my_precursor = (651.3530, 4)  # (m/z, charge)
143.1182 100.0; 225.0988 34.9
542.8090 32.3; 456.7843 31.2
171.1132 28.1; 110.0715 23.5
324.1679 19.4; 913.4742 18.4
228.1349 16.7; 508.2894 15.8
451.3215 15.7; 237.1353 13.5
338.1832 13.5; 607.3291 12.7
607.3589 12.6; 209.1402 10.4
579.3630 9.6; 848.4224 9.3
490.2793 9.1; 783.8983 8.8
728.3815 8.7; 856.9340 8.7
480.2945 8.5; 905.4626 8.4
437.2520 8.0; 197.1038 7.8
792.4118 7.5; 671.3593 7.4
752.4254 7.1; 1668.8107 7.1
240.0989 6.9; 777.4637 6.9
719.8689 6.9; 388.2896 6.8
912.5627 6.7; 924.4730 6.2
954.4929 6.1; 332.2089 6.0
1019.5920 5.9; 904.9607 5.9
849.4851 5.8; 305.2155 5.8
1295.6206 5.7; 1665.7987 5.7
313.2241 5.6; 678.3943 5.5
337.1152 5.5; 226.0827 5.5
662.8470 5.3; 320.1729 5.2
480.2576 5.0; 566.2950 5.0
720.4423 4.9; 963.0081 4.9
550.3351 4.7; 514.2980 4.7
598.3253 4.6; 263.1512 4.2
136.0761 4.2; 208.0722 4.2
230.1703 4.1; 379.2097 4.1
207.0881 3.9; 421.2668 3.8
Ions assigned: immonium H = 110.07, immonium Y = 136.08, a2 = 143.12, b2 = 171.11, int. SH-CO = 197.10, int. SH-H2O = 207.09, int. HV-CO = 209.14, int. SH = 225.10, b3 = 228.13, int. HV = 237.14, tag ion = 305.22, int. YR = 320.17, int. SHV = 324.17, int. ISH = 338.18, y4++ = 421.27, int. ISHV = 437.25, y1 = 451.32, y5++ = 456.78, y6++ = 514.30, y7++ = 542.81, y8-H2O++ = 598.33, y8++ = 607.33, y9-NH3++ = 662.85, y9++ = 671.36, b7 = 678.39, y10-NH3++ = 719.87, y10++ = 728.38, b8 = 777.46, y11-NH3++ = 783.90, y11++ = 792.41, y12-NH3++ = 848.42, y12++ = 856.93, y13-NH3++ = 904.96, y13-NH3++ iso1 = 905.46, y5 = 912.56, y13++ = 913.47, y14-NH3++ = 954.49, y14++ = 963.01, b10 = 1019.59
ID: AVGLISHVLEQNQEGDAAYRK(tmtpro) (confidence 99%)
Mods: a TMTpro tag on K21
Formula: C107[13C]7H185N31[15N]2O36
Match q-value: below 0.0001
Taxon: Mus musculus
Precursor neutral mass: 2601.383 Da
Order not shown by the fragments: A1-V2, L4-H7, A18-R20

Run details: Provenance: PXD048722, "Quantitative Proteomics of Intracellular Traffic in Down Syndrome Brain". The sample under study is from Mus musculus. The sample: strain: Ts65Dn x B6C3F1 offspring; material: cerebral cortex synaptic fraction; extract: Triton-insoluble synaptic fraction. The peptides result from digestion with trypsin. Data were collected on Orbitrap Fusion.